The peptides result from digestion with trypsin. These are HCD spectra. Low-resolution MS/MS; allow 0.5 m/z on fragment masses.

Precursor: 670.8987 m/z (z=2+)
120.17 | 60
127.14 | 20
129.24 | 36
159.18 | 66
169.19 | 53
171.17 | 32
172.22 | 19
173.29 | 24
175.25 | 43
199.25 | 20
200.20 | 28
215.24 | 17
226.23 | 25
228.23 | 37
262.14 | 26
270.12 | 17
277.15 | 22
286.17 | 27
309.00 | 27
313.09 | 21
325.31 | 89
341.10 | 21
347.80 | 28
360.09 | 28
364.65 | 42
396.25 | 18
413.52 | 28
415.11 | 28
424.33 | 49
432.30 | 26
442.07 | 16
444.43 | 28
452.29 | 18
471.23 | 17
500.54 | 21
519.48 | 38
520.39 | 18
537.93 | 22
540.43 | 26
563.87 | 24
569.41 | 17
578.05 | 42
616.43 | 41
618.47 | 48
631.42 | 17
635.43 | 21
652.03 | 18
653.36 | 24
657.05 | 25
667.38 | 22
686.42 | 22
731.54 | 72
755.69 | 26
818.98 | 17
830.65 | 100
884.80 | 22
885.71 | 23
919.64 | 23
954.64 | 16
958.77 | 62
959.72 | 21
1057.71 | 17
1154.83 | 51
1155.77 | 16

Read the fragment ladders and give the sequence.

Precursor (2+) at m/z 670.8987: neutral mass 1339.783 Da.

The y series is read from the C-terminus and starts from water plus a proton (19.018):
y1 175.25: +156.23 = R
y(n) 432.30: +257.05 = a gap consistent with A + W, or C(+57.02) + P, or E + K/Q, or R + T
y(n) 519.48: +87.18 = S
y(n) 618.47: +98.99 = V
y(n) 731.54: +113.07 = L/I
y(n) 830.65: +99.11 = V
y(n) 958.77: +128.12 = K/Q
y(n) 1057.71: +98.94 = V
y(n) 1154.83: +97.12 = P
From the last y ion to the whole peptide (MH+): 185.96 = a gap consistent with W, or A + D, or E + G, or S + V

From these steps alone: <gap 185.96>PV(K/Q)VLVS<gap 257.05>R. Read L as L or I.

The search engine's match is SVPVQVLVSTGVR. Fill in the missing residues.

185.96: SV, 186.100 by calculation
257.05: TGV, 257.138 by calculation
Its calculated mass is 1339.782 Da, and the precursor gives 1339.783.

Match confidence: 99%
Annotation: {"830.65": "y8", "731.54": "y7", "159.18": "a2", "958.77": "y9", "169.19": "b2-H2O", "1154.83": "y11", "618.47": "y6", "175.25": "y1", "578.05": "y11 2+", "519.48": "y5", "432.30": "y4", "959.72": "y9 iso1", "1057.71": "y10", "1155.77": "y11 iso1"}